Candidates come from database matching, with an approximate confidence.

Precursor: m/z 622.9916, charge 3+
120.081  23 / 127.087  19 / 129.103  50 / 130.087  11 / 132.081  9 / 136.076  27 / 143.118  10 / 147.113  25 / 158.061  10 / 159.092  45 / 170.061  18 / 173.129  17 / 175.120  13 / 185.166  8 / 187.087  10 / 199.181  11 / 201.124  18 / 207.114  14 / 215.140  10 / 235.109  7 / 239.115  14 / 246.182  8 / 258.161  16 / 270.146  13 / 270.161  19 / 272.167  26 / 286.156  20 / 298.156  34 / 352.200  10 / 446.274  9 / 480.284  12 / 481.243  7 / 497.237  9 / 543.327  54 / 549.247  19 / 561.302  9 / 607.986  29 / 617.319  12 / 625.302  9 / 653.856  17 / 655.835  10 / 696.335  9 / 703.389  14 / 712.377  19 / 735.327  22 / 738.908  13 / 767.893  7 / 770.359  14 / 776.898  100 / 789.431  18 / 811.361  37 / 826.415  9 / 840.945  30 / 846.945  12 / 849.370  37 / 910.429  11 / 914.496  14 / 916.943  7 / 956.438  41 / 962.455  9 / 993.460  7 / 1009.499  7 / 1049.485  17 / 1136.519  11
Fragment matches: immonium F = 120.08 | y1-H2O = 129.10 | y1-NH3 = 130.09 | y1 = 147.11 | immonium W = 159.09 | y2 = 246.18 | y5 2+ = 298.16 | y4 = 480.28 | parent-NH3 3+ = 617.32 | y11 2+ = 655.84 | y12 2+ = 712.38 | y13-H2O 2+ = 767.89 | y13 2+ = 776.90 | y14 2+ = 840.95
Interpretation: WKELTTRDEIDSFVK
Certainty: 99%
Mods: none
Theoretical neutral mass: 1865.9523 Da
Precursor error: +0.3 ppm
Matched intensity: 33%
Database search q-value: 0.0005
Precursor neutral mass: 1865.953 Da
Residues whose order the peaks leave open: T5-I10, S12-F13

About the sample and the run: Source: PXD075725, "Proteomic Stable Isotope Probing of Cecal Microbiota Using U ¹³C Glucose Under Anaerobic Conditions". The proteins had been digested by trypsin. MS instrument: Orbitrap Fusion Lumos | fragmentation: HCD.